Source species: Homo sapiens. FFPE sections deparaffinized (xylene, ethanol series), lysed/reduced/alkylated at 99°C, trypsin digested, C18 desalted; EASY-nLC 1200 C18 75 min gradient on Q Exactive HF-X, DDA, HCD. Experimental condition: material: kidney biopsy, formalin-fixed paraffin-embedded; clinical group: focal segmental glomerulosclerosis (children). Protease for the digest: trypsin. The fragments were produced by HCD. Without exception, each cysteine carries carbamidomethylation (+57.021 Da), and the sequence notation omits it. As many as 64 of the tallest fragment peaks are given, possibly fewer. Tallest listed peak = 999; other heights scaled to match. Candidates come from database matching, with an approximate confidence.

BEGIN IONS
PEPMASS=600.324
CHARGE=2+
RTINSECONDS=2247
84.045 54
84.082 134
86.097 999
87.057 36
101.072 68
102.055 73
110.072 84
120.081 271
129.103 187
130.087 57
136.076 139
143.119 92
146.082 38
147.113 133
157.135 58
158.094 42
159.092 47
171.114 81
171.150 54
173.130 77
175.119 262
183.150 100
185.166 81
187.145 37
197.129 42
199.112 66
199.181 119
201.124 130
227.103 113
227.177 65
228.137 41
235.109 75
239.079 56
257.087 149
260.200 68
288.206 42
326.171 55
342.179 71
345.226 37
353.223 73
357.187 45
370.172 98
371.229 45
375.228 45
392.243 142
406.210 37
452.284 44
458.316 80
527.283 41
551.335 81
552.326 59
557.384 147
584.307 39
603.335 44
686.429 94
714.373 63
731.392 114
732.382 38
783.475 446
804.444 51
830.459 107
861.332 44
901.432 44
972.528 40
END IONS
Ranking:
  [+27.9949]-NNLVQEVDLK (confidence 0.90)
Modifications: formylation on the N-terminus; Chemical formula: C51H86N14O19; Calculated mass: 1198.6194 Da; Matched intensity: 40%; Protein: Low-density lipoprotein receptor-related protein 2 (LRP2, P98164); Position in protein: 4128-4137; Protein's organism: Homo sapiens; Neutral mass: 1198.633 Da; Order not fixed by the main ion series: N1-N2, E6-V7
Assignments: 84.045 -> imm. E-H2O | 84.082 -> imm. K-NH3 | 86.097 -> imm. L/I | 87.057 -> imm. N | 101.072 -> imm. Q | 102.055 -> imm. E | 129.103 -> y1-H2O | 130.087 -> y1-NH3 | 147.113 -> y1 | 239.079 -> b2-H2O | 257.087 -> b2 | 260.200 -> y2 | 342.179 -> a3 | 370.172 -> b3 | 375.228 -> y3 | 603.335 -> y5 | 714.373 -> y6-NH3 | 731.392 -> y6 | 830.459 -> y7